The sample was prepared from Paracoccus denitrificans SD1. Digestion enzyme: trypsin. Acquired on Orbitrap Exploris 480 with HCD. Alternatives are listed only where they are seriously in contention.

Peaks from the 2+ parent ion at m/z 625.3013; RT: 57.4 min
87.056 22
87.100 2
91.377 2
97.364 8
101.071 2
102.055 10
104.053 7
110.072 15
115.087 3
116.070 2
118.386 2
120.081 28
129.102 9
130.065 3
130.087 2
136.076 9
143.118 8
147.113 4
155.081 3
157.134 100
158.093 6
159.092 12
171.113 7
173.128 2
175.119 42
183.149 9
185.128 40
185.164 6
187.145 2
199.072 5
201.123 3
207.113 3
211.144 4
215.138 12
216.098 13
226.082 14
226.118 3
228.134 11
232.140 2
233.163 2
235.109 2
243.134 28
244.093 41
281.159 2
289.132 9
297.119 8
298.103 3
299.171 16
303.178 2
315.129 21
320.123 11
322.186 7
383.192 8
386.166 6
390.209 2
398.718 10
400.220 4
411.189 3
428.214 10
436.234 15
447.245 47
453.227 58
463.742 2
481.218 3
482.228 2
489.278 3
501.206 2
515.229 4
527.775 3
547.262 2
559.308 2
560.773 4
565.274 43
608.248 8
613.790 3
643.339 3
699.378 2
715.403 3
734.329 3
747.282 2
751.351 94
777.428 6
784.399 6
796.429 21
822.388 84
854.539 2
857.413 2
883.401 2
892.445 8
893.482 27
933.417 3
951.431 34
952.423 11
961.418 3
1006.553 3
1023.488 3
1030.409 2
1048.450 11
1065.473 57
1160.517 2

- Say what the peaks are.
  immonium N = 87.056, immonium E = 102.055, immonium F = 120.081, a2 = 157.134, y1-NH3 = 158.093, immonium W = 159.092, y1 = 175.119, b2 = 185.128, NE-CO internal = 216.098, NE-H2O internal = 226.082, LN internal = 228.134, NE internal = 244.093, b3-H2O = 281.159, NEA-H2O internal = 297.119, b3 = 299.171, NEA internal = 315.129, y2 = 322.186, a4 = 400.220, b4-NH3 = 411.189, b4 = 428.214, y3 = 436.234, b5-NH3 = 482.228, NEAW internal = 501.206, y4-H2O = 547.262, y4 = 565.274, y5-NH3 = 734.329, y5 = 751.351, y6 = 822.388, y7-H2O = 933.417, y7 = 951.431, y8-NH3 = 1048.450, y8 = 1065.473

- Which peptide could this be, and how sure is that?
  ALNEAWENFR
Certainty: 99%
Alternatives: none

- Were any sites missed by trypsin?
  No, none.